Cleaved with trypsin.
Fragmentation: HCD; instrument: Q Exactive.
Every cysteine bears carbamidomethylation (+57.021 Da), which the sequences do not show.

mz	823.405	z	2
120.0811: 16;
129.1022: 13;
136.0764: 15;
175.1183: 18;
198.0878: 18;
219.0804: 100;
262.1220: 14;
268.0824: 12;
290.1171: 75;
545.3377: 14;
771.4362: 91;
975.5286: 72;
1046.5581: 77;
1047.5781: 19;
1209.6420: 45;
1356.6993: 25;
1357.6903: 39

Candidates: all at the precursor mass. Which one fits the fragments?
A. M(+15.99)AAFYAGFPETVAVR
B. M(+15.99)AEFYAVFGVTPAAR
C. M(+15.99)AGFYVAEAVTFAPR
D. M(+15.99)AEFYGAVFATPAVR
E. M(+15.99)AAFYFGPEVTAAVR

A, M(+15.99)AAFYAGFPETVAVR. Matched b and y ion counts: 9 for A, 2 for B, 2 for C, 2 for D and 6 for E.

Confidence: near certain
Peaks accounted for: 175.1183: y(1) +R, 545.3377: y(5), 771.4362: y(7) +PE, 975.5286: y(9) +GF, 1046.5581: y(10) +A, 1209.6420: y(11) +Y, 1356.6993: y(12) +F, 219.0804: b(2) +M(+15.99)A, 290.1171: b(3) +A, 262.1220: a(3), 120.0811: immonium F, 136.0764: immonium Y